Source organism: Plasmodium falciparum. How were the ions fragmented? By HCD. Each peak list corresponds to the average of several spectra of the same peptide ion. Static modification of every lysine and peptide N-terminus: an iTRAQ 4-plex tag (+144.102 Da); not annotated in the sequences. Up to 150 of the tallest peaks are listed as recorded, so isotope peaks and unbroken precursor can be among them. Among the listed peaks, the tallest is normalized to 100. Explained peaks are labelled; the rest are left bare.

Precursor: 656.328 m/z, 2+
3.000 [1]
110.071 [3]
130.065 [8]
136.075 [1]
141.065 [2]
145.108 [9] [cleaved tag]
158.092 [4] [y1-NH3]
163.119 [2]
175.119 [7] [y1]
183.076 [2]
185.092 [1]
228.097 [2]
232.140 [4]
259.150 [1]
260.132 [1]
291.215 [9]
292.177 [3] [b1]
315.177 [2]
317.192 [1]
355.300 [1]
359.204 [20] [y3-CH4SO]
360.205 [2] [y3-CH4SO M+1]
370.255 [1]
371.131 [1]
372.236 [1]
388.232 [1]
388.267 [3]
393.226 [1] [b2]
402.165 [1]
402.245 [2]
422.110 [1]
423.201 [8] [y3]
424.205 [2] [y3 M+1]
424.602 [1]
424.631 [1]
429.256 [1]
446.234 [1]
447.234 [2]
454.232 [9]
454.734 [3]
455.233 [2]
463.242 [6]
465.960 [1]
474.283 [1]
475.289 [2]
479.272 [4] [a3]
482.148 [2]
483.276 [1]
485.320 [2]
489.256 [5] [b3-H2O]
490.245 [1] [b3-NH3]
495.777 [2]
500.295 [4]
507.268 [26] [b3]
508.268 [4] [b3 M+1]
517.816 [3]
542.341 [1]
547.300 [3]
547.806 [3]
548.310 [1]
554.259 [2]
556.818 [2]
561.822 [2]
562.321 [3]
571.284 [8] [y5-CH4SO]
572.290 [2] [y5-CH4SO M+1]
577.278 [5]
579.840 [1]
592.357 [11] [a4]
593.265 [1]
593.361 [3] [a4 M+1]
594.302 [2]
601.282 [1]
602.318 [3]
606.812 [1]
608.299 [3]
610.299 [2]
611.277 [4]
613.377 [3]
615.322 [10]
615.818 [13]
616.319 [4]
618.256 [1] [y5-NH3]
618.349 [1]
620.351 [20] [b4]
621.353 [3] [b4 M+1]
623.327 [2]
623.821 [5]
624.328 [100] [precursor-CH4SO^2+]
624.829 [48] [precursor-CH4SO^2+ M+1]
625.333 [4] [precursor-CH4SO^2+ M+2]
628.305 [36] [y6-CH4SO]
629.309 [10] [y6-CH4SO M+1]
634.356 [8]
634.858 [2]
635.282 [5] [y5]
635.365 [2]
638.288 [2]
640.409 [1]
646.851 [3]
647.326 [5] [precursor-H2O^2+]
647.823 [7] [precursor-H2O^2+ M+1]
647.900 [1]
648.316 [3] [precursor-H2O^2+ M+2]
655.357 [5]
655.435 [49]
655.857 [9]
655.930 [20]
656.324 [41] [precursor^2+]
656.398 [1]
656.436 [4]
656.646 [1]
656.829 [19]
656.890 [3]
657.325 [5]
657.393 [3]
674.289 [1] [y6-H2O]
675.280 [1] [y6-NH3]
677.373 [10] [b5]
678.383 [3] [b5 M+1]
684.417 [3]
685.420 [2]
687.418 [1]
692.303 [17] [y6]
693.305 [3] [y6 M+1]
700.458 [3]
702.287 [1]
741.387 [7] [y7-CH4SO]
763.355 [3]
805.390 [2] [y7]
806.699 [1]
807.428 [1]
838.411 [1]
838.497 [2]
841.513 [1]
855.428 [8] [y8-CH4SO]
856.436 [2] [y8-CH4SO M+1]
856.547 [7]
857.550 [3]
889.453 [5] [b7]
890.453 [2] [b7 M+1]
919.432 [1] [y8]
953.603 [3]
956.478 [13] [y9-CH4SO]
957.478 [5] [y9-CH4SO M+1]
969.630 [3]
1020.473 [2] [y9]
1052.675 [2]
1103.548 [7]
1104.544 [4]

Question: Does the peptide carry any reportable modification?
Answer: Yes, it bears oxidation on M9.

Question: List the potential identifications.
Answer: FTNIGPDTM(+15.99)R (99%)

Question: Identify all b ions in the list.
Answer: b1, b2, b3, b4, b5 and b7.